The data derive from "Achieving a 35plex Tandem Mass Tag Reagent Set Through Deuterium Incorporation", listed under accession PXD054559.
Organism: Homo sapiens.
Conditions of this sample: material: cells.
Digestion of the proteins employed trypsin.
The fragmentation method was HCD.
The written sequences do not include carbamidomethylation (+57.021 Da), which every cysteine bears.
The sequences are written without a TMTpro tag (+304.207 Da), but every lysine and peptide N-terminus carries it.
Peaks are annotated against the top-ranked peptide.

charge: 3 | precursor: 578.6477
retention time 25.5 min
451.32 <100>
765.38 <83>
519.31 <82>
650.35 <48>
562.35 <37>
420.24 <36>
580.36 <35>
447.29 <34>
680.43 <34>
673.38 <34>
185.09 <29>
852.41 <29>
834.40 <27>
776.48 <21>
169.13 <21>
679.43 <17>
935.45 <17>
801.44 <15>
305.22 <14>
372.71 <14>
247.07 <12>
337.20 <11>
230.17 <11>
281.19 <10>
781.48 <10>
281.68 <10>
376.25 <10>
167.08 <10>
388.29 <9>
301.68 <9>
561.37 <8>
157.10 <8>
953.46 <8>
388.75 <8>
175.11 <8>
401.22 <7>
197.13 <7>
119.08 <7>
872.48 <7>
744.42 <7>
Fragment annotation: 247.07 [MD internal], 281.68 [y2-NH3 2+], 305.22 [intact tag], 420.24 [b1], 451.32 [y1], 519.31 [b2], 561.37 [y2-H2O], 562.35 [y2-NH3], 650.35 [b3], 680.43 [y3], 765.38 [b4], 781.48 [y4], 834.40 [b5-H2O], 852.41 [b5], 935.45 [b6-H2O], 953.46 [b6]
Proposed peptide: DVMDSTTTQK
Probability correct: 99%
PTMs: only the fixed ones
Elemental formula: C60[13C]14H126N14[15N]4O26S
Share of listed intensity explained: 61%
Species: Homo sapiens
Observed mass: 1732.921 Da
Order not fixed by the main ion series: T8-Q9